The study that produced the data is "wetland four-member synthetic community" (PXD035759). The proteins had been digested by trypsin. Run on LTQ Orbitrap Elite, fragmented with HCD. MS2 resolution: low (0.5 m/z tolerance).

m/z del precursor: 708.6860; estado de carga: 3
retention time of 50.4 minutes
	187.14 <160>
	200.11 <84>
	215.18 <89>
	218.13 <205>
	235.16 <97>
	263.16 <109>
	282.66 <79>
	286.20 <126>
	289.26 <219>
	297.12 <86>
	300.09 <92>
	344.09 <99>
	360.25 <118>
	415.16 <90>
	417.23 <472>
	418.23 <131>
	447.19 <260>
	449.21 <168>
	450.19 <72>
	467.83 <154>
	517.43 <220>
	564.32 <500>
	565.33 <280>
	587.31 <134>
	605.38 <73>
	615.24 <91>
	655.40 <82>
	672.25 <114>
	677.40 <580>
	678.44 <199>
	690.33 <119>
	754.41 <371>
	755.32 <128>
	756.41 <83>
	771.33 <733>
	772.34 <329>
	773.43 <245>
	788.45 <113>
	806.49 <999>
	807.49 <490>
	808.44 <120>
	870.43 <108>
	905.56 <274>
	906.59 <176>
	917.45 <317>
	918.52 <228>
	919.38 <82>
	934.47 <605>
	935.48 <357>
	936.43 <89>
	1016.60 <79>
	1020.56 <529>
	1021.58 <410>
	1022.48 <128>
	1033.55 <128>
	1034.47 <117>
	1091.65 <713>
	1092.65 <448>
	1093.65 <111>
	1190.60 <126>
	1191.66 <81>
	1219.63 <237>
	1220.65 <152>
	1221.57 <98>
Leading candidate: ANNM[+15.9949]PAGVYVADVELFGAAAK
Confidence: 0.99
Also possible: none
Modified residues: oxidation on M4
Chemical formula: C94H146N24O30S
Monoisotopic mass: 2123.0357 Da
Bond coverage: 16 of 20
From protein: Peptidase S1 and S6 chymotrypsin/Hap (Ccel_1890, B8I395)
Location: 444-464
Protein's organism: Ruminiclostridium cellulolyticum
Order taken from the database: A1-N3, P5-A6, A20-K21
Labelled peaks: [(218.13, "y2"), (282.66, "y6++"), (289.26, "y3"), (300.09, "b3"), (360.25, "y4"), (417.23, "y5"), (418.23, "y5 13C"), (447.19, "b4"), (517.43, "b10++"), (564.32, "y6"), (615.24, "b6"), (672.25, "b7"), (677.40, "y7"), (678.44, "y7 13C"), (771.33, "b8"), (772.34, "b8 13C"), (788.45, "y8-H2O"), (806.49, "y8"), (807.49, "y8 13C"), (905.56, "y9"), (906.59, "y9 13C"), (917.45, "b9-NH3"), (934.47, "b9"), (935.48, "b9 13C"), (1016.60, "b10-NH3"), (1020.56, "y10"), (1021.58, "y10 13C"), (1033.55, "b10"), (1091.65, "y11"), (1092.65, "y11 13C"), (1190.60, "y12"), (1191.66, "y12 13C"), (1219.63, "b12"), (1220.65, "b12 13C")]